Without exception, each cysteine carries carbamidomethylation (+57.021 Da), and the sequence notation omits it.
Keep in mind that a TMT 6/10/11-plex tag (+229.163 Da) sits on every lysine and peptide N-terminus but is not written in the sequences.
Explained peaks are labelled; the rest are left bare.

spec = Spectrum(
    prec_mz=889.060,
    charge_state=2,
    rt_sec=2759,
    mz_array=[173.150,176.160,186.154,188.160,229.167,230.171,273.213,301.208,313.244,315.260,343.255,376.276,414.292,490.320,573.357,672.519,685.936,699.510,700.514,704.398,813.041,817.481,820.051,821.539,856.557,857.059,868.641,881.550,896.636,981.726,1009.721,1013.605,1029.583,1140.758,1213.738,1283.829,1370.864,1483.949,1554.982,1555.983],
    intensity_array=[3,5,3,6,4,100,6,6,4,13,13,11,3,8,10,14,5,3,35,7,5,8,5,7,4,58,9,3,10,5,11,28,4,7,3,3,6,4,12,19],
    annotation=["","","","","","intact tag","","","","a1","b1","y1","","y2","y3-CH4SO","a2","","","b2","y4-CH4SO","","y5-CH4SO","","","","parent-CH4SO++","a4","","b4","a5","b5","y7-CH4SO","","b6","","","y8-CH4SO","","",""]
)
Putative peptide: IKPVLMM(+15.99)NK
Reliability: strong
Modifications: oxidation on M7; Molecular formula: C72[13C]12H148N15[15N]3O18S2; Intensity explained: 75%; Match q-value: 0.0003; Protein match: Elongation factor 2 (Eef2, P58252); Location: 151-159; Species: Mus musculus; Measured neutral mass: 1776.105 Da; Residues the ladder does not order: P3-V4

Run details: Organism: Mus musculus. The sample: material: skeletal muscle. Protein cleavage by trypsin. Acquired on Q Exactive HF.